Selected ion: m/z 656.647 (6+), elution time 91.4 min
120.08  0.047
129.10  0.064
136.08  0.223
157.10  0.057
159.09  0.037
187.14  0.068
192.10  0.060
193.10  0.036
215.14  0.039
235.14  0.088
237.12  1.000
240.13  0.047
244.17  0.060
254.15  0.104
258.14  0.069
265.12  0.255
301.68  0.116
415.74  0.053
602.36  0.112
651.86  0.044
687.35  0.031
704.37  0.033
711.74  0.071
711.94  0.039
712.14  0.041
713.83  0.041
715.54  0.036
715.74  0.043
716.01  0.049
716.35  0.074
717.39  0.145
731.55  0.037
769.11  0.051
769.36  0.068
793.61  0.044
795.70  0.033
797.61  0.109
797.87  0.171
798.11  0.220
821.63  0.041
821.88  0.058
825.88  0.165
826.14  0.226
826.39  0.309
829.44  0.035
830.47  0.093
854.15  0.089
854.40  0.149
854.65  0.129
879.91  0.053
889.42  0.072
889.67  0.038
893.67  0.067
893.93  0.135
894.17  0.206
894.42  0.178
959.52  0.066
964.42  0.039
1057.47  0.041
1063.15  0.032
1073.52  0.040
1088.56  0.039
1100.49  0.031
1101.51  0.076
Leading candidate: TYVGTLLDC(cam)TRHDWAPPRFC(cam)DSPTEELDTRTPK
Confidence: good
Modified residues: carbamidomethylation on C9 and carbamidomethylation on C20
Formula: C170H260N48O56S2
Matched intensity: 42%
Bonds covered: 10 of 32
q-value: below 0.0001
Organism: Trichoplusia ni
Order taken from the database: T1-Y2, V3-L7, D8-A15, P16-D21, S22-T24, T29-T31, P32-K33
Annotation: 120.08 -> imm F | 129.10 -> y1-H2O | 136.08 -> imm Y | 159.09 -> imm W | 237.12 -> a2 | 240.13 -> VGT-H2O internal | 244.17 -> y2 | 258.14 -> VGT internal | 265.12 -> b2 | 301.68 -> y5(2+) | 415.74 -> y7(2+) | 602.36 -> y5 | 687.35 -> y12(2+) | 716.01 -> y18(3+) | 716.35 -> y18(3+)+i | 717.39 -> y6 | 830.47 -> y7 | 959.52 -> y8 | 1063.15 -> y26(3+) | 1073.52 -> y18(2+) | 1088.56 -> y9

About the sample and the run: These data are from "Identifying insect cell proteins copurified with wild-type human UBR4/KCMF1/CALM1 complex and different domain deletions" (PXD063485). Sample: Trichoplusia ni. Experimental condition: strain: High Five cells; material: purified recombinant human UBR4/KCMF1/CALM1 complex with copurified insect proteins; extract: HisTrap affinity and size-exclusion purification. Proteins were proteolysed with trypsin. Fragmentation: HCD; instrument: Orbitrap Exploris 480.